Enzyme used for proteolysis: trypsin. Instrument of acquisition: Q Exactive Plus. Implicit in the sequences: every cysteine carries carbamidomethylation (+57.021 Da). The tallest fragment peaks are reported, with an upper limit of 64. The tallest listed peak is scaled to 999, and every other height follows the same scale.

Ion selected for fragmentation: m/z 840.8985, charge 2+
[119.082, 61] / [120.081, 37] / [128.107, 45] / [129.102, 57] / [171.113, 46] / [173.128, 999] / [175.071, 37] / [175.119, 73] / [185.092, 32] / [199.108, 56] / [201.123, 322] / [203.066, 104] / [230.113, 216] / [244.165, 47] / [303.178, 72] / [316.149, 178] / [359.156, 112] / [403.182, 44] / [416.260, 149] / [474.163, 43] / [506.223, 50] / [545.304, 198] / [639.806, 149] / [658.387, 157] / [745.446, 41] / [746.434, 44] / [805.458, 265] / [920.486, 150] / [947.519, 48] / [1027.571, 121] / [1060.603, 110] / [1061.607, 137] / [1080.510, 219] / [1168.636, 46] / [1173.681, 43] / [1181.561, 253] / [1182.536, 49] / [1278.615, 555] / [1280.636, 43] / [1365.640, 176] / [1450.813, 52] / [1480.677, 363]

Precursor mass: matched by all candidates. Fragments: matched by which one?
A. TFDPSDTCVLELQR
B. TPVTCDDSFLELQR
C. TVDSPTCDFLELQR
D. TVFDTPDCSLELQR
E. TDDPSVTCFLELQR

C (TVDSPTCDFLELQR).

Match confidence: 99%
Marked peaks:
ion	m/z
Imm-F	120.081
internal PT-CO	171.113
a2	173.128
internal DS-CO	175.071
y1	175.119
internal SP	185.092
internal PT	199.108
b2	201.123
internal DS	203.066
y2	303.178
b3	316.149
b4	403.182
y3	416.260
internal PTCD	474.163
y4	545.304
y10²⁺	639.806
y5	658.387
y6	805.458
y7	920.486
y8	1080.510
y9	1181.561
y10	1278.615
y11	1365.640
y12	1480.677